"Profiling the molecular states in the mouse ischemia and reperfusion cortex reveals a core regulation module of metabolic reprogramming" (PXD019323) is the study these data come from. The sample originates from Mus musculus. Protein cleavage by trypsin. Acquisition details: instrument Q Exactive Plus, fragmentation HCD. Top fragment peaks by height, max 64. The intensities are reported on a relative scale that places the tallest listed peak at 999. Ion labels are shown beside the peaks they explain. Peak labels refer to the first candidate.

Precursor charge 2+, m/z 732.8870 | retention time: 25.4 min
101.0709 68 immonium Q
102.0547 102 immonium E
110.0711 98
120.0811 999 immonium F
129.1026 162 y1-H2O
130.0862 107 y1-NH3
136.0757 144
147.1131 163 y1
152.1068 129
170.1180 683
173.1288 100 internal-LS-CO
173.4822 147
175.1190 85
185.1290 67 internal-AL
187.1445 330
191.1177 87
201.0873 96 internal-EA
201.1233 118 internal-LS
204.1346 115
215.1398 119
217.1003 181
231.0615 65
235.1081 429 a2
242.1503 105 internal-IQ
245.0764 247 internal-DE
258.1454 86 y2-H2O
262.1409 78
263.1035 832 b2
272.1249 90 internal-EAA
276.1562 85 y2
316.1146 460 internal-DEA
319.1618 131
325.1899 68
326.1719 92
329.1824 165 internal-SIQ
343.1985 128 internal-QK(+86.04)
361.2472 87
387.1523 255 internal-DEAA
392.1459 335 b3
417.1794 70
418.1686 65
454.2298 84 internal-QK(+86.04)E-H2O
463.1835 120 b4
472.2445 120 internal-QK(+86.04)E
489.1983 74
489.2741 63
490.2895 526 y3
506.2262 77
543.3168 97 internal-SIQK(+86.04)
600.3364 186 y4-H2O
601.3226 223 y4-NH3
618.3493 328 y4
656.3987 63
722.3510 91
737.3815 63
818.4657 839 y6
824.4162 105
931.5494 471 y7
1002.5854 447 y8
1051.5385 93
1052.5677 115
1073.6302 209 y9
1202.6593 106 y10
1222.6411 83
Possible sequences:
* FDEAALSIQK(+86.04)EK [90%]
Chemical formula: C65H105N15O23; Calculated monoisotopic mass: 1463.7508 Da; Mass error: +5.9 ppm; Intensity explained: 71%; Cleavages seen: 9 of 11; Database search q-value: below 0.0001; Protein's organism: Mus musculus; Order not shown by the fragments: F1-D2, S7-I8